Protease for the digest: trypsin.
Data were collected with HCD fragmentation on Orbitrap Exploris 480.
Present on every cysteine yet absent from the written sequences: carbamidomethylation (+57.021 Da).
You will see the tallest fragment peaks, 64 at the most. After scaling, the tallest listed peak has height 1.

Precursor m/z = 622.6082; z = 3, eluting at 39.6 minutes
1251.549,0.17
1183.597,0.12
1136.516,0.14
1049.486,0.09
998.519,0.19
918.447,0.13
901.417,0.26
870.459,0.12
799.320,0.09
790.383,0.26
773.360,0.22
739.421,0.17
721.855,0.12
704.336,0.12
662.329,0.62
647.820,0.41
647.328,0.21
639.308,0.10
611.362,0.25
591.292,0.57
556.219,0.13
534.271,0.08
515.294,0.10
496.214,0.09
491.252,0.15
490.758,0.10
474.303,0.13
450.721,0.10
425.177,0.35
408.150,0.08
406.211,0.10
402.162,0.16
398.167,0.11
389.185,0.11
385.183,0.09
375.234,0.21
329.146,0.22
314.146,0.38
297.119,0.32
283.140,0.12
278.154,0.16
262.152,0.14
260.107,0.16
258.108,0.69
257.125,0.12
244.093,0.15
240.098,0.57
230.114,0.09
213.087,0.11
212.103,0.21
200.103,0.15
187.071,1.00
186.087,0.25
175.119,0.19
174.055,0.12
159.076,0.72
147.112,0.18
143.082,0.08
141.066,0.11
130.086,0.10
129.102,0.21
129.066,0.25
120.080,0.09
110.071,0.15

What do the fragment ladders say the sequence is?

From precursor m/z 622.6082 and charge 3+, the neutral mass comes to 1864.803 Da.

Reading the y ions from the C-terminus, with water plus a proton (19.018) as the start:
y1 147.112: +128.094 = K
y2 278.154: +131.042 = M
y3 406.211: +128.057 = Q
y4 534.271: +128.060 = Q
y5 591.292: +57.021 = G
y6 662.329: +71.037 = A
y7 790.383: +128.054 = Q
y8 918.447: +128.064 = Q
y9 1049.486: +131.039 = M
y10 1136.516: +87.030 = S
y11 1251.549: +115.033 = D
What is left from the last y ion to MH+: 614.26 = a gap (residues unknown)

Reading the b ions from the N-terminus, with a proton (1.007) as the start:
b ion 187.071: +186.064 = tentatively W, or A + D, or E + G, order unknown
b ion 258.108: +71.037 = A
b ion 329.146: +71.038 = A

Joining the ladders at b 329.146 and y 1251.549: 286.12 = a gap (residues unknown)

From these steps alone: <gap 186.064>AA<gap 286.12>DSMQQAGQQMK.

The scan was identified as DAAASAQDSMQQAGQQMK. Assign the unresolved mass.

186.064 = DA (calculated 186.064)
286.12 = SAQ (calculated 286.128)
The whole peptide comes to 1864.804 Da, against 1864.803 measured.

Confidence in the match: almost certain, 99%
Peak annotations:
- 187.071: b_2
- 159.076: a_2
- 258.108: b_3
- 662.329: y_6
- 240.098: b_3-H2O
- 591.292: y_5
- 314.146: int. GQQ
- 790.383: y_7
- 901.417: y_8-NH3
- 129.066: int. AG
- 186.087: int. GQ
- 773.360: y_7-NH3
- 329.146: b_4
- 129.102: y_1-H2O
- 147.112: y_1
- 1251.549: y_11
- 278.154: y_2
- 402.162: int. SAQD
- 260.107: int. MQ
- 244.093: int. QD
- 200.103: int. AQ
- 1136.516: y_10
- 918.447: y_8
- 257.125: int. QQ
- 389.185: y_3-NH3
- 398.167: b_5-H2O
- 406.211: y_3
- 130.086: y_1-NH3
- 799.320: b_9-H2O
- 385.183: int. QQAG
- 230.114: a_3
- 1049.486: y_9
- 534.271: y_4
- 143.082: int. AA